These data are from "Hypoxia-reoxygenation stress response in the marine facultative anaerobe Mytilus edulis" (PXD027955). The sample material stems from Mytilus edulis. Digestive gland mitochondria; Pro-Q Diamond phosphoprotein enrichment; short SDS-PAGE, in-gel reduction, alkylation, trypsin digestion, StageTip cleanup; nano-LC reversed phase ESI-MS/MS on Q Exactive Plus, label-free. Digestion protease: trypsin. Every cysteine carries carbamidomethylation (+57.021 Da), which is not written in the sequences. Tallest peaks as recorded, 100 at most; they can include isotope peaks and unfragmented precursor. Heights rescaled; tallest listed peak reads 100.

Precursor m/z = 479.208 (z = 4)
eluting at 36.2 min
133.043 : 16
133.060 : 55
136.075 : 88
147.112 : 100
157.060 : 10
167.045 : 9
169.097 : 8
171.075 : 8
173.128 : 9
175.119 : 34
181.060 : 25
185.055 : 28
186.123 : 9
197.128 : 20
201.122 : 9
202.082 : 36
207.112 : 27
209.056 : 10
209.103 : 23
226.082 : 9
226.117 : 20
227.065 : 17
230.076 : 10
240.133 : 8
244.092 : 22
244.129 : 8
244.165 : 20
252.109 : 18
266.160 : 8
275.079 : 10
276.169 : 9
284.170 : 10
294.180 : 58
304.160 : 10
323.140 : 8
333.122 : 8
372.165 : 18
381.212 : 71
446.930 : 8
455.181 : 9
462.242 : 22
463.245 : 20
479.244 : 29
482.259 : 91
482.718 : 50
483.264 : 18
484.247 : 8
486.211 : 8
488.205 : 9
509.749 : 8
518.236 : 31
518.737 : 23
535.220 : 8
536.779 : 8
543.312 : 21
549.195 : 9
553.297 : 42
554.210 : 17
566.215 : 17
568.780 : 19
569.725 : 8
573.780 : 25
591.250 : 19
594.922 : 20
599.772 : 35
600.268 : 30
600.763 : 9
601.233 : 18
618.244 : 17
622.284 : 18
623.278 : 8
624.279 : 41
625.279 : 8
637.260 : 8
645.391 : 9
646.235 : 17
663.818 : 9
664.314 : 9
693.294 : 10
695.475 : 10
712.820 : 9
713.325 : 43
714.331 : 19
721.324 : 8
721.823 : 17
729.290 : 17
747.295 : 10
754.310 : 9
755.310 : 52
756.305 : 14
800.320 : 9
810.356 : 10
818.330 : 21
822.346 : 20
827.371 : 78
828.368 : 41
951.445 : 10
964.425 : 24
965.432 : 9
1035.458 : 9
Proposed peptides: {"DQDNDKYAHNCATSFK": "99%"}
Modified residues: only the fixed ones
Molecular formula: C79H116N24O30S
Calculated monoisotopic mass: 1912.8010 Da
Matched intensity: 54%
Backbone bonds with an ion: 13 of 15
Species: Mytilus edulis
Measured neutral mass: 1912.803 Da
What each peak is: y1 = 147.112, y4 = 482.259, immonium Y = 136.075, y7 = 827.371, y3 = 381.212, y2 = 294.180, y8²⁺ = 482.718, y6 = 713.325, y5 = 553.297, y7 13C = 828.368, DN-CO internal = 202.082, y10²⁺ = 599.772, y9²⁺ = 518.236, y10²⁺ 13C = 600.268, y8 = 964.425, y9²⁺ 13C = 518.737, AH internal = 209.103, b2 = 244.092, y6 13C = 714.331, y10-NH3²⁺ = 591.250, HN internal = 252.109, YAH internal = 372.165, y4 13C = 483.264, b2-NH3 = 227.065, immonium C(cam) = 133.043, NC internal = 275.079, DN internal = 230.076, y11²⁺ = 663.818, y11²⁺ 13C = 664.314, b2-H2O = 226.082, y2-H2O = 276.169, y8 13C = 965.432, y12-NH3²⁺ = 712.820, y9 = 1035.458, b9-H2O²⁺ = 535.220, DK internal = 244.129, CAT internal = 333.122, y12²⁺ = 721.324, YAHN internal = 486.211